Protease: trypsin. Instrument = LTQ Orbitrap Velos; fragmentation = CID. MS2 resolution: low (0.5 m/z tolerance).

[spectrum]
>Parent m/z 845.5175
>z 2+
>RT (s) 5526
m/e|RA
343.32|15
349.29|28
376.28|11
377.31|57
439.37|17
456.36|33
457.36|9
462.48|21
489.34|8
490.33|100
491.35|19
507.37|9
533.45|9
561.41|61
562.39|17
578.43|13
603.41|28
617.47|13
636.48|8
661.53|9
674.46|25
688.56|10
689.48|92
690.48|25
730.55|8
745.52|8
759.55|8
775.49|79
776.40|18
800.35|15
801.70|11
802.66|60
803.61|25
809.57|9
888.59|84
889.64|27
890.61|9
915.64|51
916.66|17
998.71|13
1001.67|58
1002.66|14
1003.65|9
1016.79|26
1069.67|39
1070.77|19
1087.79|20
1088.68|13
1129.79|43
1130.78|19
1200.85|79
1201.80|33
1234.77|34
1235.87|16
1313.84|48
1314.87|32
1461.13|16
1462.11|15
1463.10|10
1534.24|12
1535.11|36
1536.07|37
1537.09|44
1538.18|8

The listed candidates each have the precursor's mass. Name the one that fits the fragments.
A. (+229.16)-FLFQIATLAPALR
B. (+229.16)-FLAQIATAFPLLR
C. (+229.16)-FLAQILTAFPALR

The answer is C.

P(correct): 99%
Matched peaks: 456.36 y4, 603.41 y5 +F, 674.46 y6 +A, 775.49 y7 +T, 888.59 y8 +L, 1001.67 y9 +I, 1129.79 y10 +Q, 1200.85 y11 +A, 1313.84 y12 +L, 377.31 b1 +(+229.16)-F, 490.33 b2 +L, 561.41 b3 +A, 689.48 b4 +Q, 802.66 b5 +I, 915.64 b6 +L, 1016.79 b7 +T, 1087.79 b8 +A, 1234.77 b9 +F, 439.37 y4-NH3, 998.71 b7-H2O, 1069.67 b8-H2O, 349.29 a1, 462.48 a2, 533.45 a3, 661.53 a4, 457.36 y4 M+1, 491.35 b2 M+1, 562.39 b3 M+1, 690.48 b4 M+1, 776.40 y7 M+1, 803.61 b5 M+1, 889.64 y8 M+1, 916.66 b6 M+1, 1002.66 y9 M+1, 1070.77 b8-H2O M+1, 1088.68 b8 M+1, 1130.78 y10 M+1, 1201.80 y11 M+1, 1235.87 b9 M+1, 1314.87 y12 M+1